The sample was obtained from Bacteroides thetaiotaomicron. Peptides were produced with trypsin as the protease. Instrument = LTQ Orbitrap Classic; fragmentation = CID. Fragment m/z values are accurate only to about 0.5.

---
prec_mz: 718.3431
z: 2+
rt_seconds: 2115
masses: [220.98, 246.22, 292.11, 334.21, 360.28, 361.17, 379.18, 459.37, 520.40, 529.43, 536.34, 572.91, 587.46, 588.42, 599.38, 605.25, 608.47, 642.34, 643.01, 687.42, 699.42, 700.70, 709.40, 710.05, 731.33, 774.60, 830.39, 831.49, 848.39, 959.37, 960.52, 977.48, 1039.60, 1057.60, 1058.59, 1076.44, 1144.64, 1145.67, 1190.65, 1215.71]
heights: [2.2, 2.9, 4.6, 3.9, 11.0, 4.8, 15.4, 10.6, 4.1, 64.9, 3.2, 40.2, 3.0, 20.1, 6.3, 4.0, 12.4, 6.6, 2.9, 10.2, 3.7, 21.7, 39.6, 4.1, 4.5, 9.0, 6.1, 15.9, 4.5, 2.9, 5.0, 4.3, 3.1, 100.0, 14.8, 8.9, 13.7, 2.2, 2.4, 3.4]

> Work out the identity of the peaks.
y2 246.22 | y3 360.28 | y4 459.37 | y5 588.42 | y6 687.42 | y7 774.60 | y8 831.49 | y9 960.52 | y10 1057.60 | y10^2+ 529.43 | y11 1144.64 | y11^2+ 572.91 | y12 1215.71 | y12^2+ 608.47 | b3 292.11 | b4 379.18 | b6 605.25 | b9 848.39 | b10 977.48 | b11 1076.44 | b12 1190.65 | y10-18 1039.60 | y10-18^2+ 520.40 | y12-18^2+ 599.38 | b8-18 731.33 | b9-18 830.39 | b10-18 959.37 | precursor-18^2+ 709.40 | y10 13C 1058.59 | y11 13C 1145.67

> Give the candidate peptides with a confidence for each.
GYASPEGSVEVNAR
Probability: 99%

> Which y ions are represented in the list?
y2, y3, y4, y5, y6, y7, y8, y9, y10, y11 and y12.